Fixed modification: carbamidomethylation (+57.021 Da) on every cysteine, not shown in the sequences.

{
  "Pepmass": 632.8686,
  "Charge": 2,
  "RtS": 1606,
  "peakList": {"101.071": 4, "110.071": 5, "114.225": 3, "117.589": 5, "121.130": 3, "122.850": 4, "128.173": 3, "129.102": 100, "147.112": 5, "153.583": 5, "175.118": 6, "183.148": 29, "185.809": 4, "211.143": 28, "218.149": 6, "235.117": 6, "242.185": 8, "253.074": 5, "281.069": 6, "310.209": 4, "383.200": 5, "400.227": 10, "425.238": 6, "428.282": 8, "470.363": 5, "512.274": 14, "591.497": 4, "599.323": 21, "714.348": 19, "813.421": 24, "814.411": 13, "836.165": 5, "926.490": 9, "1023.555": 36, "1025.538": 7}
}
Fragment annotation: y1 = 175.118 | y4 = 400.227 | y6 = 599.323 | y7 = 714.348 | y8 = 813.421 | y9 = 926.490 | y10 = 1023.555 | y10²⁺ = 512.274 | b2 = 242.185 | y4-NH3 = 383.200 | internal PLV = 310.209 | internal PLVD = 425.238 | Q immonium = 101.071
Potential peptides:
1. LKPLVDAQPGAR, 99%
Formula: C56H97N17O16; Monoisotopic mass: 1263.7299 Da; Precursor error: -5.7 ppm; Intensity explained: 39%; Protein match: Plastocyanin-like domain-containing protein (NITMOv2_4529, A0A0K2GIY6); Protein positions: 1581-1592; Neutral mass: 1263.723 Da; Order not fixed by the main ion series: L1-K2, A7-Q8, P9-A11

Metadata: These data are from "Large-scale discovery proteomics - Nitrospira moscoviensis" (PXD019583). The sample was sourced from Nitrospira moscoviensis. Experimental condition: run type: fraction series; strain: M-1; genome: NZ_CP011801.1; material: cells; medium: NOB mineral salts medium with nitrite; setting: membrane bioreactor, steady state; extract: soluble protein fraction, high pH reversed-phase fractionated; fraction: high pH fraction 4. Proteolytic enzyme: trypsin. Spectra from Q Exactive.